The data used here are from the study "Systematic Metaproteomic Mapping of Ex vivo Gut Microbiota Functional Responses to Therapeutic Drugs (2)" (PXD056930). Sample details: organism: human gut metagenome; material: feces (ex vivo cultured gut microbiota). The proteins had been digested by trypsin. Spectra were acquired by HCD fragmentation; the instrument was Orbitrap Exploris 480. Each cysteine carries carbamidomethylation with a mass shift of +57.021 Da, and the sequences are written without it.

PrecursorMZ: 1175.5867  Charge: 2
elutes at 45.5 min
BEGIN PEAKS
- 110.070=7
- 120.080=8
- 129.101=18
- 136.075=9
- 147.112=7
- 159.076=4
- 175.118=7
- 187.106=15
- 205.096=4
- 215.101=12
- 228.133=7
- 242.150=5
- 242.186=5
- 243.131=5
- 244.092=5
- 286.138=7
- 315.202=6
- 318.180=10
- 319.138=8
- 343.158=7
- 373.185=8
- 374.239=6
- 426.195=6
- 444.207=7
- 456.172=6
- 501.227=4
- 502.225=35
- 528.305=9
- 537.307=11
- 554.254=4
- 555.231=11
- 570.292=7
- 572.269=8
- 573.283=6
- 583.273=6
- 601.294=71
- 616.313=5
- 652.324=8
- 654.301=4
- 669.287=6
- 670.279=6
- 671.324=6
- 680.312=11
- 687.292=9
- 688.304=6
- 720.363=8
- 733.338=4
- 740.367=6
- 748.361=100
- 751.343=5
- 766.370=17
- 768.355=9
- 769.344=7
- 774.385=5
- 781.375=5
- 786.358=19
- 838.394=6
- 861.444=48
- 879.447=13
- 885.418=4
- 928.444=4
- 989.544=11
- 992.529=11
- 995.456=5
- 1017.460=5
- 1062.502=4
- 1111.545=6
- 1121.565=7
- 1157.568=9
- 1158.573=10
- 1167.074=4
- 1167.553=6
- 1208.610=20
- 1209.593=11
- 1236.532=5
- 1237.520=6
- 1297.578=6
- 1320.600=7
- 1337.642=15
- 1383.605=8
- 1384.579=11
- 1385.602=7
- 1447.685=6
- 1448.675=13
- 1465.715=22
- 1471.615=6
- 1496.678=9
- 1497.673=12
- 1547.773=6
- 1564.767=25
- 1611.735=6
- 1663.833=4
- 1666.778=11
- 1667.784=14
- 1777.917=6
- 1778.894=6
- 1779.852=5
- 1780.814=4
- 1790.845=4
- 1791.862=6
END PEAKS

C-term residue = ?
Lysine (K).

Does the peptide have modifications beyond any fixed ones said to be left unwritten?
No, none.

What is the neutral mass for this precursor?
From (m/z − 1.00728) × 2 we get 2349.159 Da.

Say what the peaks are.
y1 +K = 147.112, y3 +NI = 374.239, y4 +Y = 537.307, y5 +D = 652.324, y6 +N = 766.370, y7 +L = 879.447, y8 +L = 992.529, y9 +E = 1121.565, y10 +S = 1208.610, y11 +E = 1337.642, y12 +Q = 1465.715, y13 +V = 1564.767, y14 +V = 1663.833, y15 +N = 1777.917, b2 +DV = 215.101, b3 +A = 286.138, b4 +G = 343.158, b5 +T = 444.207, b7 +EN = 687.292, b8 +V = 786.358, b9 +V = 885.418, y1-H2O = 129.101, y2-H2O = 242.186, y6-H2O = 748.361, y7-H2O = 861.444, y11-NH3 = 1320.600, y12-H2O = 1447.685, y12-NH3 = 1448.675, y13-NH3 = 1547.773, y13-NH3++ = 774.385, b5-H2O = 426.195, b6-H2O = 555.231, b7-H2O = 669.287, b7-NH3 = 670.279, b8-H2O = 768.355, b8-NH3 = 769.344, b10-H2O = 995.456, a2 = 187.106, p-NH3++ = 1167.074, int(GT) = 159.076, int(VQ) = 228.133, int(EL) = 243.131, int(EN) = 244.092, imm Y = 136.075

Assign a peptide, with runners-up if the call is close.
DVAGTENVVQESELLNDYNIK
Assignment confidence: probable

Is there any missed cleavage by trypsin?
There are none.